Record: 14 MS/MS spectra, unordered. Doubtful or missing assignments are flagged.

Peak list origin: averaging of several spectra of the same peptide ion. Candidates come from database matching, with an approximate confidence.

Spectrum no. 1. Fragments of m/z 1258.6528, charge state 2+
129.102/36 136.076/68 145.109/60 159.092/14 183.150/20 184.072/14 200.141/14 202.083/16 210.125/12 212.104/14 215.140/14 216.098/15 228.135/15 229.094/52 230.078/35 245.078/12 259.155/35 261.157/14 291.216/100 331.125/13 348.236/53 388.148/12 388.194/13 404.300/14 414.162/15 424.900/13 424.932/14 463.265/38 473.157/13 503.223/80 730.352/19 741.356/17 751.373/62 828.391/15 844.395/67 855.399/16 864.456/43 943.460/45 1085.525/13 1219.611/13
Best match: (+144.10)-NEDINNVPIINNENIFNNK(+144.10)
Estimated confidence: 90%
Other contenders: -
Intensity explained: 37%
Stretches of unproven order: I4-N5, P8-N18
Interpreted peaks: y(1) 291.22, b(1) 259.16, b(2) 388.19, b(3) 503.22, b(5) 730.35, b(6) 844.40, b(7) 943.46, cleaved tag 145.11

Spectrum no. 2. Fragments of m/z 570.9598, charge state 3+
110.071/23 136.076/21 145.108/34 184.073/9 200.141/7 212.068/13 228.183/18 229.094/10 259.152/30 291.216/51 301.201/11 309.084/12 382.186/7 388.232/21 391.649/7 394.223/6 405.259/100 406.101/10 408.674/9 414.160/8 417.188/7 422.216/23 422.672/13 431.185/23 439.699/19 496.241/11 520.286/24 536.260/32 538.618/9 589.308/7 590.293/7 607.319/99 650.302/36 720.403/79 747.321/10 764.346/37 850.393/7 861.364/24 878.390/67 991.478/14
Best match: (+144.10)-NYNNNNIISDNK(+144.10)
Estimated confidence: 99%
Other contenders: -
Intensity explained: 77%
Stretches of unproven order: none
Interpreted peaks: y(1) 291.22, y(2) 405.26, y(3) 520.29, y(4) 607.32, y(5) 720.40, b(1) 259.15, b(2) 422.22, b(3) 536.26, b(4) 650.30, b(5) 764.35, b(6) 878.39, b(7) 991.48, y(2)-NH3 388.23, y(4)-H2O 589.31, y(4)-NH3 590.29, b(5)-NH3 747.32, b(6)-NH3 861.36, a(2) 394.22, a(6) 850.39, NN internal 229.09, Imm-Y 136.08, cleaved tag 145.11

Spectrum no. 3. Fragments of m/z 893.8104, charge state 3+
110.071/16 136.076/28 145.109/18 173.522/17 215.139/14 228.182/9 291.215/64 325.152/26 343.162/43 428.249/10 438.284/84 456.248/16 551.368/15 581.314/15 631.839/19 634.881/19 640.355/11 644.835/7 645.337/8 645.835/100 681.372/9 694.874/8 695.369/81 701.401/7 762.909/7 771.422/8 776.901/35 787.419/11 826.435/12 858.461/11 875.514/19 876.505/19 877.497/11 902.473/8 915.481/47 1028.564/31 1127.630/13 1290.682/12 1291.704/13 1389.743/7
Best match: (+144.10)-MLQK(+144.10)EENEVYVLGAFTGLHGR
Estimated confidence: 90%
Other contenders: -
Intensity explained: 57%
Stretches of unproven order: M1-N7, T16-R21
Interpreted peaks: y(6) 640.36, y(7) 787.42, y(8) 858.46, y(9) 915.48, y(10) 1028.56, y(11) 1127.63, b(7)++ 581.31, b(8)++ 645.84, b(9) 1389.74, b(9)++ 695.37, b(10)++ 776.90, b(11)++ 826.44, b(13)-H2O++ 902.47, NEV-H2O internal 325.15, NEV internal 343.16, K(+144.10)EEN internal 645.34, Imm-H 110.07, Imm-Y 136.08, cleaved tag 145.11

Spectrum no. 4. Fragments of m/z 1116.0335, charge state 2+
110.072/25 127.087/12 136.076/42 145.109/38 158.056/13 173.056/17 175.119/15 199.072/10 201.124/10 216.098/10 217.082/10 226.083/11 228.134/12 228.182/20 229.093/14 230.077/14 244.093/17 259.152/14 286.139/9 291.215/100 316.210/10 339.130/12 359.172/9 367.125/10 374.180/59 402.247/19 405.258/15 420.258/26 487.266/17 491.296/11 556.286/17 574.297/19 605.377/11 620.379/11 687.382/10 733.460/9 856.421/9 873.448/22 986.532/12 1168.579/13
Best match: (+144.10)-NDLSFNNNPFNLSFNSSR
Estimated confidence: 90%
Other contenders: -
Intensity explained: 27%
Stretches of unproven order: F5-N8, P9-S17
Interpreted peaks: y(1) 175.12, y(10) 1168.58, b(1) 259.15, b(2) 374.18, b(3) 487.27, b(4) 574.30, b(4)-H2O 556.29, NPF internal 359.17, cleaved tag 145.11

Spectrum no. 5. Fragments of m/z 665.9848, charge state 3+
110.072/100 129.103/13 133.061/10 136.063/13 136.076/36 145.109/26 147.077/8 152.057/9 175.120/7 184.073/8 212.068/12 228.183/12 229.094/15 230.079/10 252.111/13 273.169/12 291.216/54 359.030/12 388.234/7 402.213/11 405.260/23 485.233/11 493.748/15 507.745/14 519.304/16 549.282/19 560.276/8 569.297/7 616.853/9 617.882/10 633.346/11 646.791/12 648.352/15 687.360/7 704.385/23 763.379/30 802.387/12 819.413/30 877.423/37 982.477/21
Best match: (+144.10)-QEFVDNHYDANNNK(+144.10)
Estimated confidence: 99%
Other contenders: -
Intensity explained: 79%
Stretches of unproven order: none
Interpreted peaks: y(1) 291.22, y(2) 405.26, y(3) 519.30, y(4) 633.35, y(5) 704.39, y(6) 819.41, y(7) 982.48, y(8)++ 560.28, b(1) 273.17, b(2) 402.21, b(3) 549.28, b(4) 648.35, b(5) 763.38, b(6) 877.42, b(7)++ 507.75, b(9)++ 646.79, y(2)-NH3 388.23, y(5)-NH3 687.36, y(6)-NH3 802.39, NN internal 229.09, DN internal 230.08, NH internal 252.11, Imm-H 110.07, Imm-Y 136.08, cleaved tag 145.11

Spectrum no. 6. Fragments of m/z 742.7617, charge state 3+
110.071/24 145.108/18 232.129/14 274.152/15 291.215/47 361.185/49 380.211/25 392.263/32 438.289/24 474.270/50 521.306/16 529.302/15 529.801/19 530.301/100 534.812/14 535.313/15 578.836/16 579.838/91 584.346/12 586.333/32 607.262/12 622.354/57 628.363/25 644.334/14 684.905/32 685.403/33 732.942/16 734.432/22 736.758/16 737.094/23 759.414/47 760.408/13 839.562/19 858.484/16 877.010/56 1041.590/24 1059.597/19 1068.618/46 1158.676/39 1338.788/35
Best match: (+144.10)-SEIPTK(+144.10)DVPIVHTETK(+144.10)
Estimated confidence: 99%
Other contenders: -
Intensity explained: 80%
Stretches of unproven order: S1-E2, P4-D7
Interpreted peaks: y(1) 291.22, y(2) 392.26, y(3) 521.31, y(4) 622.35, y(5) 759.41, y(5)++ 380.21, y(6) 858.48, y(8) 1068.62, y(8)++ 534.81, y(9)++ 584.35, y(13)++ 877.01, b(2) 361.19, b(3) 474.27, b(7) 1059.60, b(7)++ 530.30, b(8)++ 579.84, b(9)++ 628.36, b(10)++ 684.91, b(11)++ 734.43, b(7)-H2O 1041.59, parent-H2O+++ 736.76, parent-NH3+++ 737.09, PTK(+144.10)D internal 586.33, PTK(+144.10)DV internal 685.40, Imm-H 110.07, cleaved tag 145.11, y(8)++ M+1 535.31, y(5) M+1 760.41

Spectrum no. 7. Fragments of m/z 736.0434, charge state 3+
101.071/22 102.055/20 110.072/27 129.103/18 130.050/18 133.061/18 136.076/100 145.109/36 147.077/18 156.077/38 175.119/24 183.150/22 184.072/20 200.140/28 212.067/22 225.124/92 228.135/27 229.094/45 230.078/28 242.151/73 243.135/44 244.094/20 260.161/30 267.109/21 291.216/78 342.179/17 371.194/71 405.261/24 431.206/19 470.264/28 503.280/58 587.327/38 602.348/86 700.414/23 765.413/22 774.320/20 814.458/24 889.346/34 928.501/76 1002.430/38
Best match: (+144.10)-MINVYGDNNINNINNIAR
Estimated confidence: 90%
Other contenders: -
Intensity explained: 34%
Stretches of unproven order: M1-N3, G6-I10, N14-A17
Interpreted peaks: y(1) 175.12, y(5) 587.33, y(6) 700.41, y(7) 814.46, y(8) 928.50, b(3) 503.28, b(4) 602.35, b(5) 765.41, NNI internal 342.18, Imm-Y 136.08, cleaved tag 145.11

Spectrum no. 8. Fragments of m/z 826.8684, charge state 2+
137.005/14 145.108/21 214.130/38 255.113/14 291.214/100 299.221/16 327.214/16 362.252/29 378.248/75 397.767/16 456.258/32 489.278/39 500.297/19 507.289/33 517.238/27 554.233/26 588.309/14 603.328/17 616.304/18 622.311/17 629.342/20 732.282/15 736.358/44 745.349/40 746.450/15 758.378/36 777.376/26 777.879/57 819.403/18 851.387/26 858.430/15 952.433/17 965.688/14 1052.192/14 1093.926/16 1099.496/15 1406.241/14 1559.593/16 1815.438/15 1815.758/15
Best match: (+144.10)-S(+79.97)IEFTDNDESK(+144.10)
Estimated confidence: 99%
Other contenders: -
Intensity explained: 54%
Stretches of unproven order: S1-E3
Interpreted peaks: y(1) 291.21, y(2) 378.25, y(3) 507.29, y(4) 622.31, y(5) 736.36, y(6) 851.39, y(7) 952.43, y(8) 1099.50, b(3) 554.23, y(3)-H2O 489.28, b(2)-H3PO4 327.21, b(3)-H3PO4 456.26, b(4)-H3PO4 603.33, b(6)-H3PO4 819.40, parent-H3PO4++ 777.88, cleaved tag 145.11

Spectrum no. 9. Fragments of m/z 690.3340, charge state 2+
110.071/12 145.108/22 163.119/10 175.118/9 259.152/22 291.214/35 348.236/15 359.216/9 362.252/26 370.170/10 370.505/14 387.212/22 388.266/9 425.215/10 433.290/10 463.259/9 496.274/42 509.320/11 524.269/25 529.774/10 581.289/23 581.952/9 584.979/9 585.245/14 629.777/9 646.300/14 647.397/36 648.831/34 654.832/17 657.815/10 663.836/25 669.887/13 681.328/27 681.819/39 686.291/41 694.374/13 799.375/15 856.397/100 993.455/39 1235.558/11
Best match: (+144.10)-NQHGITC(+57.02)SYR
Estimated confidence: 99%
Other contenders: -
Intensity explained: 58%
Stretches of unproven order: S8-Y9
Interpreted peaks: y(1) 175.12, y(3) 425.22, y(4) 585.25, y(5) 686.29, y(6) 799.38, y(7) 856.40, y(8) 993.46, b(1) 259.15, b(2) 387.21, b(3) 524.27, b(4) 581.29, b(5) 694.37, a(2) 359.22, a(3) 496.27, parent-H2O++ 681.33, parent-NH3++ 681.82, Imm-H 110.07, cleaved tag 145.11

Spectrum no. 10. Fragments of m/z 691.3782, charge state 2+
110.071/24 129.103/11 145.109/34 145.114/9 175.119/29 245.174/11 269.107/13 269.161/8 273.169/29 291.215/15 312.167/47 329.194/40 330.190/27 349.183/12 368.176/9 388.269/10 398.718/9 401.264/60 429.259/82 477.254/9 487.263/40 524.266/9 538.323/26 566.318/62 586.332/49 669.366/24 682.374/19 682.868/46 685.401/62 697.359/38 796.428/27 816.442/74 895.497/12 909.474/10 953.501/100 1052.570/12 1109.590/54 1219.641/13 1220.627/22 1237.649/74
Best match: (+144.10)-QGVHMVVGTPGR
Estimated confidence: 99%
Other contenders: -
Intensity explained: 81%
Stretches of unproven order: G8-T9, P10-G11
Interpreted peaks: y(1) 175.12, y(3) 329.19, y(5) 487.26, y(6) 586.33, y(7) 685.40, y(8) 816.44, y(9) 953.50, y(9)++ 477.25, y(10) 1052.57, y(11) 1109.59, b(1) 273.17, b(2) 330.19, b(3) 429.26, b(4) 566.32, b(5) 697.36, b(6) 796.43, b(6)++ 398.72, b(7) 895.50, a(1) 245.17, a(3) 401.26, a(4) 538.32, a(5) 669.37, parent-H2O++ 682.37, parent-NH3++ 682.87, HM internal 269.11, VHM internal 368.18, Imm-H 110.07, cleaved tag 145.11

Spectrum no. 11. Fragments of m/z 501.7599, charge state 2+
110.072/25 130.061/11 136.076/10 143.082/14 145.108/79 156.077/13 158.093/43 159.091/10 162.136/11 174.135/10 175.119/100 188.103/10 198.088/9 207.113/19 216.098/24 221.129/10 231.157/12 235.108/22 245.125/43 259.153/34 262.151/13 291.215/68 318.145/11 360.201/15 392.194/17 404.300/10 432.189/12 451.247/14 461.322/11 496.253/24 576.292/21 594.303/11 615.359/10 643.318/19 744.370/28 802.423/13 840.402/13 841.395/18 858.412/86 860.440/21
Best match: (+144.10)-NTFSFSR
Estimated confidence: 99%
Other contenders: -
Intensity explained: 53%
Stretches of unproven order: none
Interpreted peaks: y(1) 175.12, y(2) 262.15, y(4) 496.25, y(5) 643.32, y(6) 744.37, b(1) 259.15, b(2) 360.20, b(4) 594.30, y(1)-NH3 158.09, y(2)-NH3 245.13, y(3)-NH3 392.19, b(4)-H2O 576.29, a(1) 231.16, FS-CO internal 207.11, FS internal 235.11, cleaved tag 145.11

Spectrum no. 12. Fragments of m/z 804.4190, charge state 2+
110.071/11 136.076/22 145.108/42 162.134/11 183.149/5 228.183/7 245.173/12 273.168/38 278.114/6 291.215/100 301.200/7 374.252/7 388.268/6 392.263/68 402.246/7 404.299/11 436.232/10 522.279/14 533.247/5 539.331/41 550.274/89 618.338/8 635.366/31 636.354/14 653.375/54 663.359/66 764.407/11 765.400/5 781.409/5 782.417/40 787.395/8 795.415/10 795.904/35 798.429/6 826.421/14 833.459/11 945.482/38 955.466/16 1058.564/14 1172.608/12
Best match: (+144.10)-QYNLYENFTK(+144.10)
Estimated confidence: 99%
Other contenders: -
Intensity explained: 89%
Stretches of unproven order: none
Interpreted peaks: y(1) 291.22, y(2) 392.26, y(3) 539.33, y(4) 653.38, y(5) 782.42, y(6) 945.48, y(7) 1058.56, y(8) 1172.61, b(1) 273.17, b(2) 436.23, b(3) 550.27, b(4) 663.36, b(5) 826.42, b(6) 955.47, y(2)-H2O 374.25, y(4)-H2O 635.37, y(4)-NH3 636.35, y(5)-H2O 764.41, b(3)-NH3 533.25, a(1) 245.17, a(3) 522.28, a(5) 798.43, parent-H2O++ 795.42, parent-NH3++ 795.90, YN internal 278.11, Imm-Y 136.08, cleaved tag 145.11, y(5)-H2O M+1 765.40

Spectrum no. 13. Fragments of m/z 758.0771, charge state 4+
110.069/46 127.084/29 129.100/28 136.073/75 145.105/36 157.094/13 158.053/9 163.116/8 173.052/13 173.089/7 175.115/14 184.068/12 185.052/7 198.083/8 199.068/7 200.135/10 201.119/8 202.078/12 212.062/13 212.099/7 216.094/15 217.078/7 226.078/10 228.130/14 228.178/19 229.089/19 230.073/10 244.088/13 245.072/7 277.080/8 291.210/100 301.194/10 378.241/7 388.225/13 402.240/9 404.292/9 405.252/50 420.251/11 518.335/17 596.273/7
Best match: (+144.10)-SSYNNEDDEYMEAVQDESNM(+15.99)INK(+144.10)
Estimated confidence: 35%
Other contenders: (+144.10)-SSYNNEDDEYM(+15.99)EAVQDESNMINK(+144.10) (confidence 25%)
Interpreted peaks under the best match: y(1) 291.21, y(2) 405.25, y(3) 518.34, b(4) 596.27, y(2)-NH3 388.23, Imm-Y 136.07

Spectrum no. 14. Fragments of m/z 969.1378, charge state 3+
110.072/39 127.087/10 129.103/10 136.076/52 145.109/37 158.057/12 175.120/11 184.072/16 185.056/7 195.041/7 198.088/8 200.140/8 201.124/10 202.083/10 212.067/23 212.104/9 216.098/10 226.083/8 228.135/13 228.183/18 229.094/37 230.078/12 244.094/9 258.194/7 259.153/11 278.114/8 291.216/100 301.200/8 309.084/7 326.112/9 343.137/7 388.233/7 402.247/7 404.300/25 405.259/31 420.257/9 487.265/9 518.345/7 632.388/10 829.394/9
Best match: (+144.10)-NLDNNNYNNYSISTQNM(+15.99)INNIK(+144.10)
Estimated confidence: 90%
Other contenders: -
Intensity explained: 42%
Stretches of unproven order: L2-D3, Y7-I18
Interpreted peaks: y(1) 291.22, y(2) 404.30, y(3) 518.35, y(4) 632.39, b(1) 259.15, b(3) 487.27, b(6) 829.39, NNN internal 343.14, Imm-Y 136.08, cleaved tag 145.11

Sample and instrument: This sample is of Plasmodium falciparum origin. For these spectra the fragmentation method was HCD.